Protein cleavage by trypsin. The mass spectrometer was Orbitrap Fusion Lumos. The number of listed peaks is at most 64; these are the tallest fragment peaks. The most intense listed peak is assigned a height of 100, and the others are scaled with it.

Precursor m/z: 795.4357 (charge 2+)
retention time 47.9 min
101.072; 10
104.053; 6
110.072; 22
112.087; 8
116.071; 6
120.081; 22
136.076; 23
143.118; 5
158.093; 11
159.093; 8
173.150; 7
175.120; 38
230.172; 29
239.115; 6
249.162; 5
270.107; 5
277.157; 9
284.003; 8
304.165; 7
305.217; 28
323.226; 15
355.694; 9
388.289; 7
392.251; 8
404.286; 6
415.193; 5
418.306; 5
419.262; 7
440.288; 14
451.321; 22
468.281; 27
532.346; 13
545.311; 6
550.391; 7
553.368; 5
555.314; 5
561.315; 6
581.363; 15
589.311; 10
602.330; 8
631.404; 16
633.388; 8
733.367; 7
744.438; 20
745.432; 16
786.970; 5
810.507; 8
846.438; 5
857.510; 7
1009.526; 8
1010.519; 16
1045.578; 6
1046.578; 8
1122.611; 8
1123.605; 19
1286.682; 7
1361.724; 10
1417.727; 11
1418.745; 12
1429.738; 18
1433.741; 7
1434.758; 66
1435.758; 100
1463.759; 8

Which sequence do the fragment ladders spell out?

The precursor is at m/z 795.4357, its charge is 2+, and its neutral mass is 1588.857 Da.

y ladder, read from the C-terminal end, beginning with water plus a proton (19.018):
y1 175.120: +156.102 = R
y2 304.165: +129.045 = E
y4 545.311: +241.146 = perhaps L/I + Q (order unknown)
y5 602.330: +57.019 = G
y6 733.367: +131.037 = M
y7 846.438: +113.071 = L/I
MH+ minus the last y ion: 743.43 = an unresolved gap

b ladder as read from the N-terminus, with a proton (1.007) as the base:
b1 468.281: +467.274 = Y with the terminal +304.21
b2 581.363: +113.082 = L/I
b3 744.438: +163.075 = Y
b4 857.510: +113.072 = L/I
b6 1045.578: +188.068 = perhaps G + M, or S + T (order unknown)

That gives [TMTpro]-YLYLMG(241.146 Da)ER; these steps do not settle the rest. Mass does not tell L from I, so L stands for either.

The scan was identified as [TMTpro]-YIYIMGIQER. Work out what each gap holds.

IQ weighs 241.143, for the gap of 241.146.
Its calculated mass is 1588.861 Da, and the precursor gives 1588.857.

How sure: strong
Annotated peaks:
ion	m/z
Imm-Q	101.072
Imm-M	104.053
Imm-R-NH3	112.087
Imm-Y	136.076
y(1)-NH3	158.093
y(1)	175.120
y(2)	304.165
cleaved tag	305.217
y(3)-NH3	415.193
a(1)	440.288
b(1)	468.281
y(4)	545.311
a(2)	553.368
b(2)	581.363
y(5)	602.330
y(6)	733.367
b(3)	744.438
y(7)	846.438
b(4)	857.510
y(8)	1009.526
b(6)	1045.578
y(9)	1122.611